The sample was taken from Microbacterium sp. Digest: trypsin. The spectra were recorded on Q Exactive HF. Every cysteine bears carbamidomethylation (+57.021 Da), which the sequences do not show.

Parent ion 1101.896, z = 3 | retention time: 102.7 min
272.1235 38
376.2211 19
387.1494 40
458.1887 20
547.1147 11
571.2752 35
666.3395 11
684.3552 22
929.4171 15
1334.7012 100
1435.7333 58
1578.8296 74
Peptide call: IDDGVALIADGADSAILDGPLDELRDHAVTQK [60%]
Ion assignments: [(376.2211, "y3 +TQK"), (1578.8296, "y14"), (571.2752, "b6"), (684.3552, "b7 +L"), (666.3395, "b7-H2O"), (272.1235, "internal DGV"), (387.1494, "internal DDGV")]